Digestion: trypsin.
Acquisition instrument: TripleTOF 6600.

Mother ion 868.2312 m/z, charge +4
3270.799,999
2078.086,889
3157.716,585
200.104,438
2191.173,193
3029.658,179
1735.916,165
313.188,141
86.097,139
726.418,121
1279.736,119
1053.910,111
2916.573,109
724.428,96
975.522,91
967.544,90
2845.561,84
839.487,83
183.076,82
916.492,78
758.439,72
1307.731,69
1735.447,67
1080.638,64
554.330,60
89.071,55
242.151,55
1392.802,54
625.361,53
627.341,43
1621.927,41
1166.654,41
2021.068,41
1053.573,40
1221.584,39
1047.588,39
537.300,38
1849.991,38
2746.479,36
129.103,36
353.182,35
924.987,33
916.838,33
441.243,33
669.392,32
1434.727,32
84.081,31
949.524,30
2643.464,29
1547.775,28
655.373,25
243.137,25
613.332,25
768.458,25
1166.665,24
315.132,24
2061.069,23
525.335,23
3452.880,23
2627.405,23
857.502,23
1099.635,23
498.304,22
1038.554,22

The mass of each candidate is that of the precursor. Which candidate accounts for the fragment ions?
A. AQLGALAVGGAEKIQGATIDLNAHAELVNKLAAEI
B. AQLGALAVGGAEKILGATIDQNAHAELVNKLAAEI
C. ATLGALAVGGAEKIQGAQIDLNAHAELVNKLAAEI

B
The matched b and y ions number 20 for A, 25 for B and 4 for C.

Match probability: 99%
Peaks accounted for: 3270.799: y33, 2078.086: y20, 3157.716: y32, 200.104: b2, 2191.173: y21, 3029.658: y30, 313.188: b3, 86.097: imm L/I, 1279.736: b14, 2916.573: y29, 724.428: b8, 975.522: y18^2, 2845.561: y28, 183.076: b2-NH3, 758.439: y7, 1307.731: y12, 1735.447: precursor^2, 554.330: b6, 242.151: int QL, 625.361: b7, 1621.927: b18, 1166.654: b13, 2021.068: y19, 537.300: b6-NH3, 2746.479: y27, 353.182: b4-NH3, 924.987: y17^2, 441.243: b5, 84.081: imm K-NH3, 243.137: y2-H2O, 315.132: int GGAE, 2061.069: y20-NH3, 857.502: y8, 1099.635: y10, 1038.554: b12